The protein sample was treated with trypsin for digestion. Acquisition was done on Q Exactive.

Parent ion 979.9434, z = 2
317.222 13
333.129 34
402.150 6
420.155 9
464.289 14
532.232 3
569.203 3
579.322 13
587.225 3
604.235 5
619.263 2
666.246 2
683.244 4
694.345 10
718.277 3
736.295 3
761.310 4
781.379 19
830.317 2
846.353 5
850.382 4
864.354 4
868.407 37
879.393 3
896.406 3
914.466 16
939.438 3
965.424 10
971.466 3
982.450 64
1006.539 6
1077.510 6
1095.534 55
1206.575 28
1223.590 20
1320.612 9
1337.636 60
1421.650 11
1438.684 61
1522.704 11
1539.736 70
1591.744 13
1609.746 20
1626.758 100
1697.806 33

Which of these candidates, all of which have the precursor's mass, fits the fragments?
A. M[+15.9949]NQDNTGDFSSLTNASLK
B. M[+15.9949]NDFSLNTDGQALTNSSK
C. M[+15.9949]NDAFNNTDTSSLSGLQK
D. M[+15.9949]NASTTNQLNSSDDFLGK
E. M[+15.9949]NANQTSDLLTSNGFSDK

Select D (M[+15.9949]NASTTNQLNSSDDFLGK). The number of matched b and y ions is 1 for A, 1 for B, 1 for C, 17 for D and 3 for E.

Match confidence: near certain
Peak labels: y3 317.222 | y4 464.289 | y5 579.322 | y6 694.345 | y7 781.379 | y8 868.407 | y9 982.450 | y10 1095.534 | y11 1223.590 | y12 1337.636 | y13 1438.684 | y14 1539.736 | y15 1626.758 | y16 1697.806 | b4 420.155 | b7 736.295 | b8 864.354 | y9-NH3 965.424 | y11-NH3 1206.575 | y12-NH3 1320.612 | y13-NH3 1421.650 | y14-NH3 1522.704 | y15-NH3 1609.746 | b4-H2O 402.150 | b6-H2O 604.235 | b7-H2O 718.277 | b8-H2O 846.353